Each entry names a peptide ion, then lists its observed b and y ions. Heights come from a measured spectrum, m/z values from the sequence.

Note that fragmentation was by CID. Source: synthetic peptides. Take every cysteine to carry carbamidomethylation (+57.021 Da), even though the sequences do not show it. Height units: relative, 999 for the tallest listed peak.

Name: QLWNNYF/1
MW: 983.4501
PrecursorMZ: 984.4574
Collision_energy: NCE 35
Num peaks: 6
428.229 111 b3
542.272 111 b4
557.235 111 y4
656.315 278 b5
743.315 611 y5
819.378 999 b6

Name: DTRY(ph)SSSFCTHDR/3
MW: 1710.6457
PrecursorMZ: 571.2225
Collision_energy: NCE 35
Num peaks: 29
175.119 160 y1
214.106 80 y3++
264.630 120 y4++
290.146 240 y2
344.645 280 y5++
352.126 80 b5++
373.183 160 b3
418.179 599 y6++
427.205 440 y3
439.158 120 b7++
461.695 280 y7++
505.211 120 y8++
512.692 400 b8++
528.253 999 y4
548.727 559 y9++
592.708 40 b9++
616.213 120 b4
643.231 80 b10++
670.242 40 y10++
688.283 919 y5
703.245 80 b5
711.761 320 b11++
748.293 80 y11++
769.274 599 b12++
790.277 120 b6
835.352 240 y6
877.309 320 b7
922.384 80 y7
1024.377 200 b8

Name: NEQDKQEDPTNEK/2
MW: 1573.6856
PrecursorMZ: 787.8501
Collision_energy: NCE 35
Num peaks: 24
244.093 10 b2
276.155 10 y2
372.151 30 b3
390.198 30 y3
487.178 60 b4
491.246 20 y4
544.765 30 y9++
588.299 999 y5
602.278 10 y10++
615.273 40 b5
666.307 60 y11++
703.326 110 y6
714.797 40 b12++
730.829 60 y12++
743.332 140 b6
832.368 70 y7
872.374 80 b7
960.427 60 y8
987.401 769 b8
1088.522 80 y9
1185.502 20 b10
1203.549 40 y10
1299.545 10 b11
1428.587 20 b12

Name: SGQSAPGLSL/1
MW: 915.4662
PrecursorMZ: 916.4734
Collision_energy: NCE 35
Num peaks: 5
486.292 999 y5
557.329 100 y6
644.361 20 y7
698.347 370 b8
785.379 200 b9

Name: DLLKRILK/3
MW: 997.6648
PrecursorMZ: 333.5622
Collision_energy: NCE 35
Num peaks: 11
147.113 43 y1
229.118 186 b2
260.197 14 y2
265.195 43 y4++
313.703 29 b5++
370.245 57 b6++
373.281 29 y3
385.784 999 y6++
426.787 57 b7++
442.326 100 y7++
529.382 43 y4

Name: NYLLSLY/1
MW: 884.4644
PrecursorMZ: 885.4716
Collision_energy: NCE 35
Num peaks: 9
278.114 43 b2
295.165 14 y2
391.198 348 b3
495.281 87 y4
504.282 275 b4
591.314 290 b5
608.365 101 y5
704.398 999 b6
771.429 14 y6

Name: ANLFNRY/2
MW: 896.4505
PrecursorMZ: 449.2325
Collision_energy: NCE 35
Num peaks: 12
182.081 120 y1
186.087 539 b2
299.171 450 b3
300.150 70 y4++
338.182 70 y2
356.692 170 y5++
358.696 70 b6++
413.714 160 y6++
599.294 999 y4
712.378 549 y5
716.384 110 b6
826.421 10 y6